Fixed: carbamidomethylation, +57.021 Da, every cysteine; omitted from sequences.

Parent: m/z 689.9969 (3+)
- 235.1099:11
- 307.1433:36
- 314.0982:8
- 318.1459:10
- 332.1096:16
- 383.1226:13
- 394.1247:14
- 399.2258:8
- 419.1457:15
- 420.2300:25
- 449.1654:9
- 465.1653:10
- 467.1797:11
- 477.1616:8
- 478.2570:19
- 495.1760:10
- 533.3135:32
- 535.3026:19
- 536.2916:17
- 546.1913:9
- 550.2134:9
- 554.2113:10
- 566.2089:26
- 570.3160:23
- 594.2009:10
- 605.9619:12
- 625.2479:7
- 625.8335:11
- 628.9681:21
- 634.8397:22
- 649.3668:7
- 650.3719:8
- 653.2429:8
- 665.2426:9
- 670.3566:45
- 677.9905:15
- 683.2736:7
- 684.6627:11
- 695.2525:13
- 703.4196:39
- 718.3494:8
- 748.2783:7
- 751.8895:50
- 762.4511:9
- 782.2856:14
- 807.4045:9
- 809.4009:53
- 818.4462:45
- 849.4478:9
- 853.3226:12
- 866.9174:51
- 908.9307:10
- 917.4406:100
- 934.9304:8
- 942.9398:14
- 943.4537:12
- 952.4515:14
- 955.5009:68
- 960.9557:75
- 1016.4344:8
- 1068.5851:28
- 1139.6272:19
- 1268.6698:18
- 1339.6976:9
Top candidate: no peptide assigned
Precursor neutral mass: 2066.969 Da

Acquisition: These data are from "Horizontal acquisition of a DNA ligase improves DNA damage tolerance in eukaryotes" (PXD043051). The specimen is from Adineta vaga. Recorded for this sample: material: whole animal soluble protein extract. Protease: trypsin. The mass spectrometer was timsTOF Pro.